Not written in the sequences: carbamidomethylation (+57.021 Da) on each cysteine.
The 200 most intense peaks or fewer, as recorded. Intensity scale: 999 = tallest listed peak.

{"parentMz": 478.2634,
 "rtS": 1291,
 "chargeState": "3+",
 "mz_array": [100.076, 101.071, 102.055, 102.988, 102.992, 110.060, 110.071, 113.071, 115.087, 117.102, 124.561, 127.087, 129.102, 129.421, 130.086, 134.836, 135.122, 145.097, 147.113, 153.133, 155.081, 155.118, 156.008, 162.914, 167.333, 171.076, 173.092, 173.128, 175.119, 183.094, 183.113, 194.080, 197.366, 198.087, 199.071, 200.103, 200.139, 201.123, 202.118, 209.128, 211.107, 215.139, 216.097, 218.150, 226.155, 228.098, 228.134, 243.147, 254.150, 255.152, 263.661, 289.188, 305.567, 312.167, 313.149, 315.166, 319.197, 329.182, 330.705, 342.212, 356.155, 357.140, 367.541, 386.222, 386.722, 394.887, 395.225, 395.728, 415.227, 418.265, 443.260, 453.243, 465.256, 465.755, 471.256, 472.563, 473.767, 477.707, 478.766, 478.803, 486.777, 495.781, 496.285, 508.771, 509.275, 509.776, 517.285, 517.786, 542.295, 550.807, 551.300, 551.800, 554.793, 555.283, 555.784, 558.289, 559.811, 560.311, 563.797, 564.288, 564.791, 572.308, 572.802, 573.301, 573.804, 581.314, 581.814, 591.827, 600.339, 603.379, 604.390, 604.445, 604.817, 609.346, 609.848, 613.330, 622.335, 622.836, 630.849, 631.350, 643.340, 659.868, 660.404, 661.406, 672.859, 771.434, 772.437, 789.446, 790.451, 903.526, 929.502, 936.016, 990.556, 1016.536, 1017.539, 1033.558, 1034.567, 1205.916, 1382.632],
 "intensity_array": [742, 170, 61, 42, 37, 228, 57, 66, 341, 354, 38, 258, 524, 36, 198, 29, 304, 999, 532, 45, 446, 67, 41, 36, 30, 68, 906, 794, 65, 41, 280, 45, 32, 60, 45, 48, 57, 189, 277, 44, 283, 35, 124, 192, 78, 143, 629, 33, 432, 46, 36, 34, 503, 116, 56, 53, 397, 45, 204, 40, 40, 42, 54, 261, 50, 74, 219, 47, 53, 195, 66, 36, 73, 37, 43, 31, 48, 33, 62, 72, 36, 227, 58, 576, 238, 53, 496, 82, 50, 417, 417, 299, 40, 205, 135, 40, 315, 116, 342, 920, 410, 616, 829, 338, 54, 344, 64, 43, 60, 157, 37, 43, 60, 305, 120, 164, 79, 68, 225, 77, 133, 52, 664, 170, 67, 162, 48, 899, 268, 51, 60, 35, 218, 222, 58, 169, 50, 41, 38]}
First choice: ATVQSR(+0.98)EGGKVTAK, probable, 90%
Monoisotopic mass: 1431.7682 Da | Share of listed intensity explained: 55% | Bonds covered: 11 of 13 | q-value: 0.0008 | Observed mass: 1431.768 Da
Annotated peaks: Q immonium (101.071), E immonium (102.055), y1-H2O (129.102), y1-NH3 (130.086), a2 (145.097), y1 (147.113), b2-H2O (155.081), b2 (173.092), int(QS-H2O) (198.087), y2-H2O (200.139), y2-NH3 (201.123), int(QS) (216.097), y2 (218.150), int(VQ) (228.134), int(GGK) (243.147), b3-H2O (254.150), b3-H2O isotope (255.152), int(VQS) (315.166), y3 (319.197), int(TVQ) (329.182), y7++ (330.705), int(GGKV) (342.212), y8-H2O++ (386.222), y8-H2O++ isotope (386.722), y8++ (395.225), y8++ isotope (395.728), y4 (418.265), y9-NH3++ (465.256), y9-NH3++ isotope (465.755), y9++ (473.767), y10-NH3++ (508.771), y10-NH3++ isotope (509.275), y10-NH3++ 2nd isotope (509.776), y10++ (517.285), y10++ isotope (517.786), y11-H2O++ (572.308), y11-NH3++ (572.802), y11-NH3++ isotope (573.301), y11-NH3++ 2nd isotope (573.804), y11++ (581.314), y11++ isotope (581.814), y6 (603.379), y12-NH3++ (622.335), y12-NH3++ isotope (622.836), y12++ (630.849), y12++ isotope (631.350), y7 (660.404), y7 isotope (661.406), y13-NH3++ (672.859), y8-H2O (771.434), y8-H2O isotope (772.437), y8 (789.446), y8 isotope (790.451), y9-NH3 (929.502), y10-NH3 (1016.536), y10-NH3 isotope (1017.539), y10 (1033.558), y10 isotope (1034.567)

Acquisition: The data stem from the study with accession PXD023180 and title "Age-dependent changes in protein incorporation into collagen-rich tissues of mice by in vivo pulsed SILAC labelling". organism=Mus musculus. Digestion: trypsin. Fragmentation = HCD.